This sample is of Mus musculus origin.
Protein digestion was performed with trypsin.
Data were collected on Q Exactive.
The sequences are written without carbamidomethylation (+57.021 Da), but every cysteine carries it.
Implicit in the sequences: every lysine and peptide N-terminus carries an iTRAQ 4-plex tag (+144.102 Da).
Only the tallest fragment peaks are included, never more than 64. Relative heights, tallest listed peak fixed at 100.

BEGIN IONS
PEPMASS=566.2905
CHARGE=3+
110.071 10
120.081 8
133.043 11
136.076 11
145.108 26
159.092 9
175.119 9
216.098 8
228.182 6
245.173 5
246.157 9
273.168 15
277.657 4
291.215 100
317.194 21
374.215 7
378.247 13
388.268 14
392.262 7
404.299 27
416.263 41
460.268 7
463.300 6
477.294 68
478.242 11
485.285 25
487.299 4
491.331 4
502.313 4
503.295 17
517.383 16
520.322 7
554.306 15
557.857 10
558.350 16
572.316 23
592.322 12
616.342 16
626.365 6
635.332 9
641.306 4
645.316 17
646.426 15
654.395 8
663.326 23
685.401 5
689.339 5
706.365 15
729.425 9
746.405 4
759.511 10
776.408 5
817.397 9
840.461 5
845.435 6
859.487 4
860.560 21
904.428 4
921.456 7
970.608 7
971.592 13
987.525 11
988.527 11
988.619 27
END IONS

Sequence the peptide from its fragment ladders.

With a charge of 3+, the precursor at m/z 566.2905 amounts to 1695.850 Da as a neutral molecule.

y series, read from the C-terminus, starting from water plus a proton (19.018):
y1 291.215: +272.197 = K(+144.10)
y2 477.294: +186.079 = W
y3 592.322: +115.028 = D
y4 706.365: +114.043 = N
y6 921.456: +215.091 = a gap (could be N + T, or Q + S, in either order)
Taking the last y ion from MH+ leaves 775.40 = an unresolved gap

For the b series, read from the N-terminus and start from a proton (1.007):
b1 246.157: +245.150 = T with the terminal +144.10
b2 317.194: +71.037 = A
b3 416.263: +99.069 = V
b4 503.295: +87.032 = S
b5 663.326: +160.031 = C(+57.02)
b6 776.408: +113.082 = L/I

Reading, N- to C-terminus: TAVSCL<gap 215.091>NDWK (unresolved stretches are given as masses). L = Leu or Ile.

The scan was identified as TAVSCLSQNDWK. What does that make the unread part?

215.091 Da is SQ, whose residues add up to 215.091.
The whole peptide comes to 1695.849 Da, against 1695.850 measured.

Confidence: very strong
Fragment annotation: 291.215 = y1 +K; 477.294 = y2 +W; 592.322 = y3 +D; 706.365 = y4 +N; 921.456 = y6 +SQ; 641.306 = y9^2+ +SCL; 246.157 = b1 +T; 317.194 = b2 +A; 416.263 = b3 +V; 503.295 = b4 +S; 663.326 = b5 +C; 776.408 = b6 +L; 460.268 = y2-17; 689.339 = y4-17; 817.397 = y5-17; 904.428 = y6-17; 485.285 = b4-18; 645.316 = b5-18; 845.435 = b7-18; 388.268 = a3; 635.332 = a5; 216.098 = internal-SQ; 133.043 = C(cam) immonium; 159.092 = W immonium; 145.108 = tag ion